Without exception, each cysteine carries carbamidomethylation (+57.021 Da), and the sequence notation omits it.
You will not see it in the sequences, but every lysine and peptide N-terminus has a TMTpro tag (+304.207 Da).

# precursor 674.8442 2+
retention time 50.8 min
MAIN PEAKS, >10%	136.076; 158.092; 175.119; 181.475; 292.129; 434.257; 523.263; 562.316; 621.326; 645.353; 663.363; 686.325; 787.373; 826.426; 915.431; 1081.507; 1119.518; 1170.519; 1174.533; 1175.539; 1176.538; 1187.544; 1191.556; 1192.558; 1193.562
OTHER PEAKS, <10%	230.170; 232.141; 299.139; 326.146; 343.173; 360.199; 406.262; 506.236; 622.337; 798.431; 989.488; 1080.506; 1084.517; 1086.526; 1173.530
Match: EQTYYQGR
Estimated probability: 0.99
PTMs: only the fixed ones; Monoisotopic mass: 1347.6744 Da; Precursor error: -0.4 ppm; Share of listed intensity explained: 39%; Bond coverage: 7 of 7; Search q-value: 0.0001; Order not fixed by the main ion series: none
Fragment matches:
| m/z | ion |
|---|---|
| 136.076 | immonium Y |
| 158.092 | y1-NH3 |
| 175.119 | y1 |
| 232.141 | y2 |
| 343.173 | y3-NH3 |
| 360.199 | y3 |
| 406.262 | a1 |
| 434.257 | b1 |
| 506.236 | y4-NH3 |
| 523.263 | y4 |
| 562.316 | b2 |
| 645.353 | b3-H2O |
| 663.363 | b3 |
| 686.325 | y5 |
| 787.373 | y6 |
| 798.431 | a4 |
| 826.426 | b4 |
| 915.431 | y7 |
| 989.488 | b5 |

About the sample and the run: The study's record names Homo sapiens and Mus musculus. The digest was prepared with trypsin. Run on Orbitrap Eclipse, fragmented with HCD.